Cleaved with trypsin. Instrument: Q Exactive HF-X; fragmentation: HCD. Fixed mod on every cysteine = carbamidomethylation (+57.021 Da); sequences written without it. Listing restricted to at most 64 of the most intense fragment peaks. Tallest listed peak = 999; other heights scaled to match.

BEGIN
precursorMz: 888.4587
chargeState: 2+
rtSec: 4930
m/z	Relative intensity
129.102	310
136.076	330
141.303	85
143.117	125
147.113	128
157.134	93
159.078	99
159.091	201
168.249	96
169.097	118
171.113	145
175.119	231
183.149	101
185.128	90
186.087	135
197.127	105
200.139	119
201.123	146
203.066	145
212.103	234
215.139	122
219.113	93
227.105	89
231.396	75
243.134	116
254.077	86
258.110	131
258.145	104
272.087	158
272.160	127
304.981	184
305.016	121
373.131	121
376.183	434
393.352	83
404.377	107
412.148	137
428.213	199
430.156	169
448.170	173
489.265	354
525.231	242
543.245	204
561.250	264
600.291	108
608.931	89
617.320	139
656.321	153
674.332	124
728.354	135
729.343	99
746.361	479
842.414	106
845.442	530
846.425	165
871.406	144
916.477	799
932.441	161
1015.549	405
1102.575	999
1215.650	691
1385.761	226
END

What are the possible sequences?
DSSTGLLSVAVEQIGGDK
Reliability: 99%

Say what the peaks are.
  147.113 y1
  376.183 y4
  489.265 y5
  617.320 y6
  746.361 y7
  845.442 y8
  916.477 y9
  1015.549 y10
  1102.575 y11
  1215.650 y12
  1385.761 y14
  203.066 b2
  448.170 b5
  561.250 b6
  674.332 b7
  129.102 y1-H2O
  600.291 y6-NH3
  728.354 y7-H2O
  729.343 y7-NH3
  272.087 b3-H2O
  373.131 b4-H2O
  430.156 b5-H2O
  543.245 b6-H2O
  656.321 b7-H2O
  842.414 b9-H2O
  143.117 int GL-CO
  159.078 int TG
  171.113 int GL
  201.123 int LS
  258.110 int EQ
  258.145 int SVA
  272.160 int TGL
  428.213 int AVEQ

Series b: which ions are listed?
b2, b5, b6 and b7.

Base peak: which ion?
That peak, m/z 1102.575, is y11: the last 11 residues (SVAVEQIGGDK), charge 1+.

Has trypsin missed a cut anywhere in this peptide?
Count: 0.

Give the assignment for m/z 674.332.
m/z 674.332 represents b7, namely the first 7 residues (DSSTGLL), charge 1+.